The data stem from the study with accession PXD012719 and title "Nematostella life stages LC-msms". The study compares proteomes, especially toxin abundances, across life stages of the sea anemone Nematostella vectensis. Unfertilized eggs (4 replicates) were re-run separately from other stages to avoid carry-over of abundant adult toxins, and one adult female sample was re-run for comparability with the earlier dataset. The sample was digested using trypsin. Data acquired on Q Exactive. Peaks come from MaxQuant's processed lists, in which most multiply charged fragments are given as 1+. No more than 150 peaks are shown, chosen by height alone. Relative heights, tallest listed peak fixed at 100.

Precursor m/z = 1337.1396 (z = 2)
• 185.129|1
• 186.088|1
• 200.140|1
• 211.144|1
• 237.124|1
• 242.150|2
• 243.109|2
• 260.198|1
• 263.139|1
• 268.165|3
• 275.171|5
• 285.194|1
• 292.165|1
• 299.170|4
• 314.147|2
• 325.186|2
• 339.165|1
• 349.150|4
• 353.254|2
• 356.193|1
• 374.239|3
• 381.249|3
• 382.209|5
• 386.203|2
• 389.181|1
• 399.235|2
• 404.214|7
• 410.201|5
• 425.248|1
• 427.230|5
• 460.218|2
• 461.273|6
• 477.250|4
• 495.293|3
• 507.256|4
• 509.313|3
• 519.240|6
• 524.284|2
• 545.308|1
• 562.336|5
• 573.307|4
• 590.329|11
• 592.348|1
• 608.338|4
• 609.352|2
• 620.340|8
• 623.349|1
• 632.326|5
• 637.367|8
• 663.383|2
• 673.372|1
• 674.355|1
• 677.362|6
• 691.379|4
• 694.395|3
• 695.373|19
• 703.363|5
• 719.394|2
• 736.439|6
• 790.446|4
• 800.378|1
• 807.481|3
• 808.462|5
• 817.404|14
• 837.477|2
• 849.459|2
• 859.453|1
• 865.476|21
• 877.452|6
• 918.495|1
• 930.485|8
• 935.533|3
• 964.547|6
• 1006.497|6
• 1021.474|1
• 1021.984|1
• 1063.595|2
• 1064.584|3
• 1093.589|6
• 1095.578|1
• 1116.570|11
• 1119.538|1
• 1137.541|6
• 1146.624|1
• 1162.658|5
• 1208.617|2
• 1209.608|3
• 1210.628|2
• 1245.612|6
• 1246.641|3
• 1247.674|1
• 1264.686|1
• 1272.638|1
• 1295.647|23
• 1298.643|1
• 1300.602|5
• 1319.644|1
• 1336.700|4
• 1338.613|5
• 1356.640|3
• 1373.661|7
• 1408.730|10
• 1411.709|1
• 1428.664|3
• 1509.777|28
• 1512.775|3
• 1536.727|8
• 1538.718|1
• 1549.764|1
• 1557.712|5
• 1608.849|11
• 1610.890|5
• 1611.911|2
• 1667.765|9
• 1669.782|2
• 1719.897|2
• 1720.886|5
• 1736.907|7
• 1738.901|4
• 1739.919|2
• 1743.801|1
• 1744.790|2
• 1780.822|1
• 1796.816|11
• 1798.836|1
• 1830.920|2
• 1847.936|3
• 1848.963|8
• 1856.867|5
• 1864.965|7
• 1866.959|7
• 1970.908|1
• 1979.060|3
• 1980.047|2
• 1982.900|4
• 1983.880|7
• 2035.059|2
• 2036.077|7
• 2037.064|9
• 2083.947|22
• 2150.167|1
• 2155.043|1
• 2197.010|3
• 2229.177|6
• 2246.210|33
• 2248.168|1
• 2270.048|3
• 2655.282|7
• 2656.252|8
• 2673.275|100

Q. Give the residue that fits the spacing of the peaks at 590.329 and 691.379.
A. Taking the difference yields 101.050, in agreement with threonine (T), residue mass 101.048.

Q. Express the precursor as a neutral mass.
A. That works out to 2672.265 Da: (m/z − 1.00728) × 2.

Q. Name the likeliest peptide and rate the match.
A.
* KYNAITWEMYQEWINALDEGAK | 99%

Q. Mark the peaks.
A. 200.14 [y(2)-H2O]; 275.17 [y(3)]; 292.17 [b(2)]; 299.17 [internal NAI]; 349.15 [internal YNA]; 386.20 [y(4)-H2O]; 389.18 [b(3)-NH3]; 404.21 [y(4)]; 460.22 [b(4)-NH3]; 477.25 [b(4)]; 519.24 [y(5)]; 562.34 [a(5)]; 573.31 [b(5)-NH3]; 590.33 [b(5)]; 632.33 [y(6)]; 663.38 [a(6)]; 673.37 [b(6)-H2O]; 674.36 [b(6)-NH3]; 691.38 [b(6)]; 703.36 [y(7)]; 800.38 [y(8)-NH3]; 817.40 [y(8)]; 849.46 [a(7)]; 859.45 [b(7)-H2O]; 877.45 [b(7)]; 930.49 [y(9)]; 1006.50 [b(8)]; 1021.47 [b(16)^2]; 1021.98 [b(16)^2 M+1]; 1116.57 [y(10)]; 1119.54 [b(9)-H2O]; 1137.54 [b(9)]; 1245.61 [y(11)]; 1300.60 [b(10)]; 1356.64 [y(12)-NH3]; 1373.66 [y(12)]; 1428.66 [b(11)]; 1536.73 [y(13)]; 1557.71 [b(12)]; 1667.77 [y(14)]; 1743.80 [b(13)]; 1796.82 [y(15)]; 1856.87 [b(14)]; 1970.91 [b(15)]; 1982.90 [y(16)]; 2083.95 [y(17)]; 2155.04 [b(17)]; 2197.01 [y(18)]; 2270.05 [b(18)]; 2673.28 [parent]

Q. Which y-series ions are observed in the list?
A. y3, y4, y5, y6, y7, y8, y9, y10, y11, y12, y13, y14, y15, y16, y17 and y18.